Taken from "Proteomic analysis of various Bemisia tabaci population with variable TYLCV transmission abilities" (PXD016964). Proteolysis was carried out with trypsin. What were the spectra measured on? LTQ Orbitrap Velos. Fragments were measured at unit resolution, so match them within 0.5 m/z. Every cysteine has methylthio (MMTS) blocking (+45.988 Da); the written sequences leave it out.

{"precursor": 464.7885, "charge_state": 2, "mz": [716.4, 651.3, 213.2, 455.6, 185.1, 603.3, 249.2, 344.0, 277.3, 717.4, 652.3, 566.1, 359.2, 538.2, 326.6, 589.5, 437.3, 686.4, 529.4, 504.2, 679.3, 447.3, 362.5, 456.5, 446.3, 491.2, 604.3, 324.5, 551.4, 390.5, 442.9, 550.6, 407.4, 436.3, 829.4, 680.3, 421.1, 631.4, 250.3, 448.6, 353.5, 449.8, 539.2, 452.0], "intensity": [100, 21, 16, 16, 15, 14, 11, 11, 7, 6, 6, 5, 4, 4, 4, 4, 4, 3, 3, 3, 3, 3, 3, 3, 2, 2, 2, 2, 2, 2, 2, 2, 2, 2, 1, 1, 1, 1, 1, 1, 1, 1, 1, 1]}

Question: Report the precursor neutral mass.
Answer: First m/z − 1.00728, then × 2: 927.562 Da.

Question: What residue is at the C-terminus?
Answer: K, lysine.

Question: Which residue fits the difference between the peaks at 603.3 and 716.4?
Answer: Between the peaks lies a gap of 113.1, matching leucine or isoleucine (L/I), for which the residue mass is 113.1.

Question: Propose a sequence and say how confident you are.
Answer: VILVDLEK
Estimated confidence: secure
Other contenders: none found

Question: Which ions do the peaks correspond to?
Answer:
mz,ion
504.2,y4
603.3,y5 +V
716.4,y6 +L
213.2,b2 +VI
185.1,a2
455.6,p-H2O 2+
604.3,y5 M+1
717.4,y6 M+1

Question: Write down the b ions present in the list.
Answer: b2.

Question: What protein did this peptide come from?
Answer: Phosphotransferase (BEMITA_LOCUS4387, A0A9P0EZ48), residues 97 to 104.

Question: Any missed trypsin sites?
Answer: There are none.

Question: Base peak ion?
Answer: The peak at m/z 716.4 is y6: the last 6 residues (LVDLEK), charge 1+.